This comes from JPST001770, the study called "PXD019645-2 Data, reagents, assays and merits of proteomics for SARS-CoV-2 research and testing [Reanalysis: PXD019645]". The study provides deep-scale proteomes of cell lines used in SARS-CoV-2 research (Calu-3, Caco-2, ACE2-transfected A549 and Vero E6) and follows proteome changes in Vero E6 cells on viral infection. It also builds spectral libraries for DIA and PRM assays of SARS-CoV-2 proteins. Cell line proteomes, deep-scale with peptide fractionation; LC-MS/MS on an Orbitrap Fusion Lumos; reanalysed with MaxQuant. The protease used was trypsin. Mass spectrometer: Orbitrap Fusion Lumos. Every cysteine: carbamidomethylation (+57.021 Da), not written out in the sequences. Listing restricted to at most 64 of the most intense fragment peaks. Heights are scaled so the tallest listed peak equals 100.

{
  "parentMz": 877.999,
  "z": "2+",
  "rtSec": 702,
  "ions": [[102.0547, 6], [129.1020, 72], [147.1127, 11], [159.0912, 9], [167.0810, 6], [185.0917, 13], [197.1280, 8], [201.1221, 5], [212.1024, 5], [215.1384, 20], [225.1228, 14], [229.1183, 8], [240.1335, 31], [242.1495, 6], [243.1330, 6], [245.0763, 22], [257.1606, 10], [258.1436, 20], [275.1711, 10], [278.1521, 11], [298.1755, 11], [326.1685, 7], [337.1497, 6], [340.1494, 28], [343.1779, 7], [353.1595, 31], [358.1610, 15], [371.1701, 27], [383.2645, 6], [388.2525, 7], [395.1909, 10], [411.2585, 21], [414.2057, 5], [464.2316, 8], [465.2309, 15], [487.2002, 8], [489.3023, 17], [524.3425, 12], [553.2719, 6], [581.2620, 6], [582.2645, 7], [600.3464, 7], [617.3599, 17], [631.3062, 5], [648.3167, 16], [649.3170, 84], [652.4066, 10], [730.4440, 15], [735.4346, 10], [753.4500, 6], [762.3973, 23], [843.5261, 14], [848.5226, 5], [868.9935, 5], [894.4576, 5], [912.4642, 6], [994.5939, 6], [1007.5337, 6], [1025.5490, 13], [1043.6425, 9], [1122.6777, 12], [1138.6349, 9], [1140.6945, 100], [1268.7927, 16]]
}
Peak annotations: 102.0547 a1+ | 129.1020 y1-H2O+ | 147.1127 y1+ | 167.0810 int PS-H2O | 185.0917 int PS | 201.1221 int SI | 215.1384 a2+ | 225.1228 b2-H2O+ | 229.1183 int LD | 242.1495 int IQ | 243.1330 b2+ | 245.0763 int DE | 257.1606 y2-H2O+ | 258.1436 y2-NH3+ | 275.1711 y2+ | 298.1755 int PSI | 340.1494 b3-H2O+ | 358.1610 b3+ | 388.2525 y3+ | 411.2585 int PSIL | 487.2002 b4+ | 489.3023 y4+ | 524.3425 int PSILI | 617.3599 y5+ | 730.4440 y6+ | 843.5261 y7+ | 868.9935 precursor-H2O++ | 894.4576 b8-H2O+ | 912.4642 b8+ | 1007.5337 b9-H2O+ | 1025.5490 b9+ | 1043.6425 y9+ | 1122.6777 y10-H2O+ | 1138.6349 b10+ | 1140.6945 y10+ | 1268.7927 y11+
Interpretation: ELDEKPSILIQTLQK
Posterior probability: 99%
Next best: none found
PTMs: none; Chemical formula: C78H135N19O26; Monoisotopic mass: 1753.9826 Da; Bond coverage: 12 of 14; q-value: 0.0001; Residues whose order the peaks leave open: E1-L2, S7-I8